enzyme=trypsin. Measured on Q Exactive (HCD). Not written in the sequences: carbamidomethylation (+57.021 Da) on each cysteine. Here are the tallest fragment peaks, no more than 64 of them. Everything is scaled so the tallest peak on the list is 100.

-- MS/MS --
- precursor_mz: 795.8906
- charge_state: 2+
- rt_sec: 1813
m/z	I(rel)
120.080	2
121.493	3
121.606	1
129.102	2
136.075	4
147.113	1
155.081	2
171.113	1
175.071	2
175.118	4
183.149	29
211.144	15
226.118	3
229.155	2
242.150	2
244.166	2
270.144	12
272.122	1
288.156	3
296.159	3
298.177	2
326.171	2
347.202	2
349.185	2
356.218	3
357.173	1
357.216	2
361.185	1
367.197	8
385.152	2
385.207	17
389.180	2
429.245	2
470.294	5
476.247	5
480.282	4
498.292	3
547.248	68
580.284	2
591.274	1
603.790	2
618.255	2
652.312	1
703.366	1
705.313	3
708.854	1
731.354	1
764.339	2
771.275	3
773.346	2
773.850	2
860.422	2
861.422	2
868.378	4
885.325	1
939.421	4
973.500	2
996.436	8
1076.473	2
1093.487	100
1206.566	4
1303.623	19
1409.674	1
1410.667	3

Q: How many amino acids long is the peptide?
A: Peptide length = 15 residues.

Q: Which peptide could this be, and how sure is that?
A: SSLPIPGAYNDETAR - 99%

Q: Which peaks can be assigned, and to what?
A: y10 = 1093.487; y10++ = 547.248; internal LP-CO = 183.149; y12 = 1303.623; b4 = 385.207; internal LP = 211.144; b3-H2O = 270.144; b4-H2O = 367.197; y9 = 996.436; y4 = 476.247; a5 = 470.294; y7 = 868.378; y11 = 1206.566; imm(Y) = 136.075; y1 = 175.118; b5-H2O = 480.282; y8 = 939.421; y6 = 705.313; b5 = 498.292; b3 = 288.156; internal PGA = 226.118; y11++ = 603.790; internal PG = 155.081; internal SLP = 298.177; y10-NH3 = 1076.473; b2 = 175.071; y3 = 347.202; internal PGAY = 389.180; y13++ = 708.854; y5 = 591.274; y12++ = 652.312

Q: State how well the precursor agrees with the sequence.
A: The error is -1.2 ppm relative to the theoretical m/z of 795.8916.

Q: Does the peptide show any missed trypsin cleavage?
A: Missed sites: 0.

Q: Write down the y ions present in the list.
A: y1, y3, y4, y5, y6, y7, y8, y9, y10, y11, y12 and y13.